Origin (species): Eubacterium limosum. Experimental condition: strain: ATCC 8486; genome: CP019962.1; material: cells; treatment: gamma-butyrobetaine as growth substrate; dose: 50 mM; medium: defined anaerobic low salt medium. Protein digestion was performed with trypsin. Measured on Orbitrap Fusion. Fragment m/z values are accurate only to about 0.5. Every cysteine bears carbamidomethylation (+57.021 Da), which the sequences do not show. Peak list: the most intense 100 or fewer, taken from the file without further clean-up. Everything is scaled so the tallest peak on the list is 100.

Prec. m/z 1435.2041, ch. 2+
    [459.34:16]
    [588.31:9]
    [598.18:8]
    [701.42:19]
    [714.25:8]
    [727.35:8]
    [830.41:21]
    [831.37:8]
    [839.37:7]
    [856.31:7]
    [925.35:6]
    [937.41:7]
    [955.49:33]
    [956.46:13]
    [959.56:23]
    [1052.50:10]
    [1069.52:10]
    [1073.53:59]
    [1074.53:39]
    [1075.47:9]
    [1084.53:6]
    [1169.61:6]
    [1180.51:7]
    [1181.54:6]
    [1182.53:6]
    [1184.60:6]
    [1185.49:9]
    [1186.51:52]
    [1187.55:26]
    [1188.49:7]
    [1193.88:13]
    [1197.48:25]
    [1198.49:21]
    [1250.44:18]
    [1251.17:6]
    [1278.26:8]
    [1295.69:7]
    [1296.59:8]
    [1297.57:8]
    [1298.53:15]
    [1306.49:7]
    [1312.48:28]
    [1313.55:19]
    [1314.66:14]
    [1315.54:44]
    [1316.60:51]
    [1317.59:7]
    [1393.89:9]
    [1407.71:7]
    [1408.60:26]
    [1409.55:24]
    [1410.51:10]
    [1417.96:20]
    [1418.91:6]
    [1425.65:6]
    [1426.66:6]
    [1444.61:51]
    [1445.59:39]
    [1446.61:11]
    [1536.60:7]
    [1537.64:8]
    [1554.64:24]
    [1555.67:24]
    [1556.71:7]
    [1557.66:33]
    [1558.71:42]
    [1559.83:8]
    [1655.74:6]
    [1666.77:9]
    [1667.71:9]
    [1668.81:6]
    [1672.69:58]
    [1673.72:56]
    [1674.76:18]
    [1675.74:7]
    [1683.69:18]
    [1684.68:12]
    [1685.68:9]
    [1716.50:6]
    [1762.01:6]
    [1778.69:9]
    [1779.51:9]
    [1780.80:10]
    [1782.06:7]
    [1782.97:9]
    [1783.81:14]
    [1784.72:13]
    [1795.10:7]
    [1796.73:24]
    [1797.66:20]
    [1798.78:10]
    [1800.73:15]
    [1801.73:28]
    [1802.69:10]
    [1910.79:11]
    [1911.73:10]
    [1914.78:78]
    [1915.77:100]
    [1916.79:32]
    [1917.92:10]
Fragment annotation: 588.31 y5 | 701.42 y6 +L | 830.41 y7 +E | 1073.53 y9 +NE | 1186.51 y10 +L | 1315.54 y11 +E | 1444.61 y12 +E | 1557.66 y13 +I | 1672.69 y14 +D | 1800.73 y15 +Q | 1914.78 y16 +N | 727.35 b6 | 856.31 b7 +E | 955.49 b8 +V | 1069.52 b9 +N | 1197.48 b10 +Q | 1312.48 b11 +D | 1425.65 b12 +I | 1554.64 b13 +E | 1683.69 b14 +E | 1796.73 b15 +L | 1910.79 b16 +N | 1298.53 y11-NH3 | 1184.60 y20-H2O^2 | 839.37 b7-NH3 | 937.41 b8-H2O | 1052.50 b9-NH3 | 1180.51 b10-NH3 | 1408.60 b12-NH3 | 1536.60 b13-H2O | 1537.64 b13-NH3 | 1778.69 b15-H2O | 831.37 y7 iso1 | 956.46 b8 iso1 | 1074.53 y9 iso1 | 1181.54 b10-NH3 iso1 | 1187.55 y10 iso1 | 1198.49 b10 iso1 | 1313.55 b11 iso1 | 1409.55 b12-NH3 iso1 | 1445.59 y12 iso1 | 1555.67 b13 iso1 | 1673.72 y14 iso1 | 1684.68 b14 iso1 | 1779.51 b15-H2O iso1 | 1797.66 b15 iso1 | 1911.73 b16 iso1 | 1915.77 y16 iso1
Sequences that fit:
1. IQEIQDEVNQDIEELNEELEALQK 0.99
Modified residues: none; Calculated mass: 2868.3876 Da; Precursor mass error: +2.1 ppm; Neutral mass: 2868.394 Da; Residues the ladder does not order: I1-D6, E20-K24